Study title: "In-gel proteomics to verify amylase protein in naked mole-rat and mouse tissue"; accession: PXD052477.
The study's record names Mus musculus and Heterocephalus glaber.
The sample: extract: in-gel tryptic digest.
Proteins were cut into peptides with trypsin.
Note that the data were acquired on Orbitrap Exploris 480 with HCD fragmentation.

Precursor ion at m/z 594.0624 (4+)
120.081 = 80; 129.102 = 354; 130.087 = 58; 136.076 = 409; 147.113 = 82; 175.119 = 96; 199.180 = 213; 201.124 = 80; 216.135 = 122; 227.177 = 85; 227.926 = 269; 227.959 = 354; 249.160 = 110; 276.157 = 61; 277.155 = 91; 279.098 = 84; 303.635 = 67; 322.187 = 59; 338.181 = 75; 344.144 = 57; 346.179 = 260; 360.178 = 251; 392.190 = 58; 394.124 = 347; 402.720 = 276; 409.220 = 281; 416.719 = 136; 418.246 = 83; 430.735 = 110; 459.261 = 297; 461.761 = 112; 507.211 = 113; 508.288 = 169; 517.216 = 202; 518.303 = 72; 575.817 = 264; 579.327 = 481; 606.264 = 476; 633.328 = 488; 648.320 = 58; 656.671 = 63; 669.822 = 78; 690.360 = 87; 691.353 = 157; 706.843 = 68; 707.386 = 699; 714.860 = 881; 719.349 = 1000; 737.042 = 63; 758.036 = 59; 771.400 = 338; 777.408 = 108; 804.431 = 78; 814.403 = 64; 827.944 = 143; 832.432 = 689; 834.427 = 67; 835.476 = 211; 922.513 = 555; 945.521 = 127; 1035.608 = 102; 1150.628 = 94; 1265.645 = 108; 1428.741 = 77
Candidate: DN(-nh3)GKHALIIYDDLSKQAVAYR - 0.70
Neutral mass: 2372.220 Da
Fragment assignments: 719.349 b_7 | 714.860 y_12 2+ | 707.386 y_6 | 832.432 b_8 | 922.513 y_8 | 633.328 y_11 2+ | 579.327 y_5 | 606.264 b_6 | 136.076 Imm-Y | 394.124 internal-YDD | 771.400 y_13 2+ | 409.220 y_3 | 575.817 y_10 2+ | 360.178 b_7 2+ | 199.180 internal-LI-CO | 835.476 y_7 | 517.216 b_5-H2O | 508.288 y_4 | 691.353 a_7 | 827.944 y_14 2+ | 416.719 b_8 2+ | 945.521 b_9 | 216.135 internal-SK | 507.211 internal-IYDD | 461.761 y_8 2+ | 249.160 internal-IY-CO | 1265.645 y_11 | 1035.608 y_9 | 175.119 y_1 | 1150.628 y_10 | 277.155 internal-IY | 690.360 y_6-NH3 | 227.177 internal-LI | 279.098 internal-YD | 418.246 y_7 2+ | 201.124 internal-LS | 669.822 b_12 2+ | 338.181 y_2 | 518.303 y_9 2+ | 303.635 b_6 2+ | 322.187 internal-HAL | 392.190 y_3-NH3 | 344.144 internal-DDL